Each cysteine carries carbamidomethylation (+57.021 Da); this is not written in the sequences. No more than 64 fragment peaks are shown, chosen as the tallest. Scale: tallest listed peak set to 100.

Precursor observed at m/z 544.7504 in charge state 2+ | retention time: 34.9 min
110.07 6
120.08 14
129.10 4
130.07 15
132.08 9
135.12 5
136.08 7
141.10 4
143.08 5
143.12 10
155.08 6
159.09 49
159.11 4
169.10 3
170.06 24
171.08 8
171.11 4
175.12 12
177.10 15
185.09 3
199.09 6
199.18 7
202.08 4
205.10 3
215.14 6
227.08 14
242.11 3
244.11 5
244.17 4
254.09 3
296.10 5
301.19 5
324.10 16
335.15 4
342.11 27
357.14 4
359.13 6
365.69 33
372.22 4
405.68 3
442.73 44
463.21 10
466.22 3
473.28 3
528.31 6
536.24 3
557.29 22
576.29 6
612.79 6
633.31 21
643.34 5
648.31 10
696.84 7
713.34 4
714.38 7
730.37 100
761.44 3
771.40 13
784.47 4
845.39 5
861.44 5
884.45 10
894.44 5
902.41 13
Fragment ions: y1 +R 175.12, y2 +C 335.15, y3 +Q 463.21, y4 +L 576.29, y5 +G 633.31, y6 +P 730.37, y6^2 365.69, y7 +D 845.39, y8 +G 902.41, b2 +WG 244.11, b3 +D 359.13, y6-NH3 713.34, p-NH3^2 536.24, imm(W) 159.09
Best candidate: WGDPGLQCR (0.99)
Modified residues: only the fixed ones
Calculated monoisotopic mass: 1087.4869 Da
Precursor error: -0.6 ppm
Explained intensity: 40%
Cleavages seen: 8 of 8
Source protein: Laminin subunit beta-2 (Lamb2, Q61292)
Observed mass: 1087.486 Da

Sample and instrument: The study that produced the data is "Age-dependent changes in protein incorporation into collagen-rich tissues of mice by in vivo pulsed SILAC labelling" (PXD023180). Taxonomy: Mus musculus. Recorded for this sample: treatment: pulsed SILAC heavy lysine diet. Protease: trypsin. Frag. method: HCD.